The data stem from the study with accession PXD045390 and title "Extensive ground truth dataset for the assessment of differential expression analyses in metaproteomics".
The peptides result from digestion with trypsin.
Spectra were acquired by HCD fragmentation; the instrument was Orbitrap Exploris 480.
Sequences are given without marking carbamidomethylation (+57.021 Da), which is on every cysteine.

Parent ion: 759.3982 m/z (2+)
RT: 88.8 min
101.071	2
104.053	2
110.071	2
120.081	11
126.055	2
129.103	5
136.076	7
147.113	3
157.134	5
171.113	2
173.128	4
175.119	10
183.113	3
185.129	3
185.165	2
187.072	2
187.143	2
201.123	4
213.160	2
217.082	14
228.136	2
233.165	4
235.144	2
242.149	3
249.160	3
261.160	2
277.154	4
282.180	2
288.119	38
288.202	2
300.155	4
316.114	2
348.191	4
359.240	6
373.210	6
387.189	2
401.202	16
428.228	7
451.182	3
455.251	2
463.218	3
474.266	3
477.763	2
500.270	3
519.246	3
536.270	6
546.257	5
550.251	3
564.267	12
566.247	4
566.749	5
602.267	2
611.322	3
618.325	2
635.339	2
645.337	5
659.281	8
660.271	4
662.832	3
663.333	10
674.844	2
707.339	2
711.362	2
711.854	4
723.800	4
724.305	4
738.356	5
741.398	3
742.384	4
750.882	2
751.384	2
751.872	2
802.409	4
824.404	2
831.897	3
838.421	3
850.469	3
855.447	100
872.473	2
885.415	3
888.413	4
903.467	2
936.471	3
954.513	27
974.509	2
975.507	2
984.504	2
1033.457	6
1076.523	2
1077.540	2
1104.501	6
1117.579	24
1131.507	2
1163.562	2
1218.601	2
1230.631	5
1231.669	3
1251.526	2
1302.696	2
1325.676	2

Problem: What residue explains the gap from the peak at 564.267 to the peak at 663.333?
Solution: Observed 99.066, residue mass 99.068, matched to valine (V).

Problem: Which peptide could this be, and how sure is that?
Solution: {"TDALYVPFHDAIR": "90%"}

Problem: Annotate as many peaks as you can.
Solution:
ion	m/z
H immonium	110.071
F immonium	120.081
Y immonium	136.076
int(AL-28)	157.134
y_1	175.119
int(AL)	185.129
int(DA)	187.072
b_2	217.082
int(LY-28)	249.160
int(LY)	277.154
b_3	288.119
y_2	288.202
int(DAL)	300.155
int(ALY)	348.191
y_3	359.240
a_4	373.210
b_4	401.202
y_7^2	428.228
int(DALY)	463.218
y_4	474.266
y_8^2	477.763
a_5	536.270
b_5-18	546.257
b_5	564.267
y_5	611.322
a_6	635.339
b_6	663.333
b_7-18	742.384
prec-17^2	750.882
prec-17^2 13C	751.384
y_7-17	838.421
y_7	855.447
y_8	954.513
y_9	1117.579

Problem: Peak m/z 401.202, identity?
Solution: m/z 401.202 represents b_4, namely the first 4 residues (TDAL), charge 1+.